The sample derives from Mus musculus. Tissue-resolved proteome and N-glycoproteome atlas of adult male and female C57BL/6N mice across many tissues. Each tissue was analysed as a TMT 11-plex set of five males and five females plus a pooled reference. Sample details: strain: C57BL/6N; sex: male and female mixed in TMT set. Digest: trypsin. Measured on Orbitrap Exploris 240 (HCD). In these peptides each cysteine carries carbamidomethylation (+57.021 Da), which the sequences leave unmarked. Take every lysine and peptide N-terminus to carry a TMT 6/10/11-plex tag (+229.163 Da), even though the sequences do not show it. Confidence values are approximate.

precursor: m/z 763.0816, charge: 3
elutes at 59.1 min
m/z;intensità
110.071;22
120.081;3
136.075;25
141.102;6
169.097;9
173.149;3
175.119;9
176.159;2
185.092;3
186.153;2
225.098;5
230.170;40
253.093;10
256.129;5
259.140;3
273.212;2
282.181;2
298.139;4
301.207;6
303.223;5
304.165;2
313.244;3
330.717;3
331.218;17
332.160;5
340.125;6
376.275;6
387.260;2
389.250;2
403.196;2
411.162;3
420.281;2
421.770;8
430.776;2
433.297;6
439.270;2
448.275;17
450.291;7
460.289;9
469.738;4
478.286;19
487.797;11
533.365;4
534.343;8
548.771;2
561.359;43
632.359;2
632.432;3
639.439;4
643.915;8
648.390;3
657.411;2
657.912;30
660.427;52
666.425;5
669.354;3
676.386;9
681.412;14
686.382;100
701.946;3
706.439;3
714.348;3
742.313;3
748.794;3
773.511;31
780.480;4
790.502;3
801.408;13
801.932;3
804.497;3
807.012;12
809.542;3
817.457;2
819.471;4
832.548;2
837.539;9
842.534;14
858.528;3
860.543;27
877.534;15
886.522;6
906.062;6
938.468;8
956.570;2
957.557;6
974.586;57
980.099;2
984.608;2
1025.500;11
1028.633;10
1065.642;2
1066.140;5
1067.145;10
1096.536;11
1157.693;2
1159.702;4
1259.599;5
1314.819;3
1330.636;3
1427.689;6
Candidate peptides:
1) AFIVLSPAYASHDPEALTR (99%)
Mods: only the fixed ones
Chemical formula: C102[13C]4H164N25[15N]O30
Mass error: +0.8 ppm
Share of listed intensity explained: 60%
Protein match: Acyl-coenzyme A synthetase ACSM5, mitochondrial (Acsm5, Q8BGA8)
Residues: 515-533
Organism: Mus musculus
Measured neutral mass: 2286.223 Da
Order not shown by the fragments: P14-E15, L17-T18
Labelled peaks: 110.071 -> Imm-H; 120.081 -> Imm-F; 136.075 -> Imm-Y; 141.102 -> int(PA-CO); 169.097 -> int(PA); 175.119 -> y1; 185.092 -> int(SP); 225.098 -> int(SH); 230.170 -> intact tag; 253.093 -> int(HD); 256.129 -> int(SPA); 259.140 -> y2-NH3; 273.212 -> a1; 298.139 -> int(PEA); 301.207 -> b1; 332.160 -> int(PAY); 340.125 -> int(SHD); 389.250 -> y3; 403.196 -> int(PAYA); 411.162 -> int(ASHD); 420.281 -> a2; 448.275 -> b2; 460.289 -> y4; 469.738 -> y8^2+; 533.365 -> a3; 548.771 -> y10^2+; 561.359 -> b3; 632.432 -> a4; 660.427 -> b4; 669.354 -> y6-NH3; 686.382 -> y6; 714.348 -> y13^2+; 773.511 -> b5; 801.408 -> y7; 832.548 -> a6; 842.534 -> b6-H2O; 860.543 -> b6; 938.468 -> y8; 1025.500 -> y9; 1028.633 -> b8; 1096.536 -> y10; 1259.599 -> y11; 1330.636 -> y12; 1427.689 -> y13
Likely interfering peptide: TFPTPIAKPPVFTGK (3+, m/z 763.47): 376.275 -> y1; 433.297 -> y2; 478.286 -> b2; 534.343 -> y3; 676.386 -> b4; 681.412 -> y4; 780.480 -> y5; 877.534 -> y6; 886.522 -> b6; 957.557 -> b7; 974.586 -> y7; 1314.819 -> b8